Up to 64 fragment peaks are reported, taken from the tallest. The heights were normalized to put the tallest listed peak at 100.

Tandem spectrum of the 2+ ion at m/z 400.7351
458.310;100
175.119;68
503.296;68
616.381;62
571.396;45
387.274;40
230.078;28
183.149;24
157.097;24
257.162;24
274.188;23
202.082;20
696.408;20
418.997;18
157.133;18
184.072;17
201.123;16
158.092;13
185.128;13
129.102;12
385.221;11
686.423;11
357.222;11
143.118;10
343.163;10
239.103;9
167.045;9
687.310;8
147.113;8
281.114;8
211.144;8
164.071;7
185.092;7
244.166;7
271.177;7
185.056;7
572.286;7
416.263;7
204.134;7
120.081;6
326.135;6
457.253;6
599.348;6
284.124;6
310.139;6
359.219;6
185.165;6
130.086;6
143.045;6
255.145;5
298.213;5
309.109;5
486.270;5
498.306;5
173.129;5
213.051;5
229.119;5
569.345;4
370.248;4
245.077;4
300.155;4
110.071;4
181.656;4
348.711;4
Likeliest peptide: NDLAIVR
Certainty: 99%
Mods: none
Error: +0.6 ppm
Bond coverage: 6 of 6
From protein: Multifunctional 2-oxoglutarate metabolism enzyme (kgd, P9WIS5)
Protein's organism: Mycobacterium tuberculosis
Measured neutral mass: 799.456 Da
Residues the ladder does not order: none
Explained peaks:
458.310;100 y4
175.119;68 y1
503.296;68 ?
616.381;62 ?
571.396;45 y5
387.274;40 y3
230.078;28 b2
183.149;24 ?
157.097;24 ?
257.162;24 y2-17
274.188;23 y2
202.082;20 a2
696.408;20 ?
418.997;18 ?
157.133;18 LA-28 internal
184.072;17 ?
201.123;16 DL-28 internal
158.092;13 y1-17
185.128;13 LA internal
129.102;12 ?
385.221;11 ?
686.423;11 y6
357.222;11 ?
143.118;10 ?
343.163;10 b3
239.103;9 ?
167.045;9 ?
687.310;8 ?
147.113;8 ?
281.114;8 ?
211.144;8 ?
164.071;7 ?
185.092;7 ?
244.166;7 ?
271.177;7 ?
185.056;7 ?
572.286;7 ?
416.263;7 ?
204.134;7 ?
120.081;6 ?
326.135;6 b3-17
457.253;6 ?
599.348;6 ?
284.124;6 ?
310.139;6 ?
359.219;6 ?
185.165;6 ?
130.086;6 ?
143.045;6 ?
255.145;5 ?
298.213;5 LAI internal
309.109;5 ?
486.270;5 ?
498.306;5 ?
173.129;5 ?
213.051;5 b2-17
229.119;5 DL internal
569.345;4 ?
370.248;4 y3-17
245.077;4 ?
300.155;4 DLA internal
110.071;4 ?
181.656;4 ?
348.711;4 ?

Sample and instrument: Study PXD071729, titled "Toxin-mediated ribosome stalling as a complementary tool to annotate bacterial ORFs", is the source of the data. Taxonomy: Mycobacterium tuberculosis H37Rv. Proteins were subjected to digestion with trypsin. Note that the instrument was Orbitrap Eclipse.